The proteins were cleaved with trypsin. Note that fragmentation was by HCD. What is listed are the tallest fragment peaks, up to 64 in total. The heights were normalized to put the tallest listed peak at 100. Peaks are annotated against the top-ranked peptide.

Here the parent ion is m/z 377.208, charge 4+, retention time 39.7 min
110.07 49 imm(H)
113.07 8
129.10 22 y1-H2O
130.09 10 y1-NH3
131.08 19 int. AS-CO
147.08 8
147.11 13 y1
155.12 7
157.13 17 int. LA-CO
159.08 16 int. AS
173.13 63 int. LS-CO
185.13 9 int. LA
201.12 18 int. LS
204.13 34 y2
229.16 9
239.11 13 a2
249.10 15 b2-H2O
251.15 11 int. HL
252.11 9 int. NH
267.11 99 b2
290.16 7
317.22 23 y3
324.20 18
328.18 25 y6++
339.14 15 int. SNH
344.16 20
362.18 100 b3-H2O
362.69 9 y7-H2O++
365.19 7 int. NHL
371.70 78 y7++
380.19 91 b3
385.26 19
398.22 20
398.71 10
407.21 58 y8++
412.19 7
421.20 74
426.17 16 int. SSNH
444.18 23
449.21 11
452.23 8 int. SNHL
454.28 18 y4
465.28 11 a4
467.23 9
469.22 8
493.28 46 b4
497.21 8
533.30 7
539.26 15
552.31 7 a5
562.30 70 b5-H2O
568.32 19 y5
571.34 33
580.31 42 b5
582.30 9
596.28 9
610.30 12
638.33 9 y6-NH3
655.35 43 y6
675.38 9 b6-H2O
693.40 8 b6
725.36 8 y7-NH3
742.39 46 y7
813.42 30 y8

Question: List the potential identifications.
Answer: {"HELLSLASSNHLGK": "confident, 99%"}

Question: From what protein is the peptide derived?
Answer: Eukaryotic translation initiation factor 3 subunit H (EIF3H, O15372), residues 228 to 241.